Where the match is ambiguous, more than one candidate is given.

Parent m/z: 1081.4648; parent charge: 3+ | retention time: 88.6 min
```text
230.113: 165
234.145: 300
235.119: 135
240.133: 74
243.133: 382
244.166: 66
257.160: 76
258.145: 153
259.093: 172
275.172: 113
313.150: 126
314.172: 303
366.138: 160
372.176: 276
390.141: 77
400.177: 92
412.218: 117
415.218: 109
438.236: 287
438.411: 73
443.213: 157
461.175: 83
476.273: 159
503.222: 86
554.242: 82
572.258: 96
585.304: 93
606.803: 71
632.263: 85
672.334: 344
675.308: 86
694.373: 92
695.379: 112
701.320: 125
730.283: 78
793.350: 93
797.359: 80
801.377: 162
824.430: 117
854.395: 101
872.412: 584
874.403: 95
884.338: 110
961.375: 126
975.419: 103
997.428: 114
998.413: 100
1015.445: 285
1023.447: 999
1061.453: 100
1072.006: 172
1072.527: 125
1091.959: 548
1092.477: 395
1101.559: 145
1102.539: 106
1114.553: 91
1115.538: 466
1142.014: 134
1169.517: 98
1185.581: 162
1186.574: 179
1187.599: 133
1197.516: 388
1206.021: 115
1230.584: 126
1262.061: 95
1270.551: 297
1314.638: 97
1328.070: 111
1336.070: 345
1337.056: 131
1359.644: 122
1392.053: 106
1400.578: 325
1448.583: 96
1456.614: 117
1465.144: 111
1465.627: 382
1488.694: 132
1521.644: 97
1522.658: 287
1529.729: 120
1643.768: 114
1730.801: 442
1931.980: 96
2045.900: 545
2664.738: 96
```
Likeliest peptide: AELEEMEEVHPSDEEEEETKAESFYQK 0.99
PTMs: none
Mass error: -1.3 ppm
Cleavages seen: 19 of 26
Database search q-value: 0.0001
Protein match: Microtubule-associated protein 1A (Map1a, Q9QYR6)
Location: 656-682
Precursor neutral mass: 3241.373 Da
Ions assigned:
mz,ion
1023.447,y17^2+
872.412,y7
1091.959,y18^2+
2045.900,y17
1197.516,b10
243.133,int EL
1336.070,y22^2+
672.334,y5
1400.578,y23^2+
314.172,b3
1270.551,y21^2+
438.236,y3
372.176,int ELE
259.093,int EE
801.377,y6
443.213,b4
258.145,y2-NH3
1101.559,y9
235.119,int HP
1488.694,y12
961.375,b8
1230.584,y10
1359.644,y11
1456.614,y24-NH3^2+
1206.021,y20^2+
275.172,y2
415.218,a4
1392.053,y23-NH3^2+
854.395,y7-H2O
1169.517,a10
1521.644,y25^2+
572.258,b5
1262.061,y21-NH3^2+
585.304,y4
554.242,b5-H2O
257.160,y2-H2O
606.803,y10-H2O^2+

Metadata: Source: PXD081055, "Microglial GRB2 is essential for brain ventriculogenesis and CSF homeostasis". Taxon: Mus musculus. Experimental condition: material: whole brain; genotype: wild type (Grb2 fl/fl control). Protein digestion was performed with trypsin. MS instrument: Q Exactive Plus | fragmentation: HCD.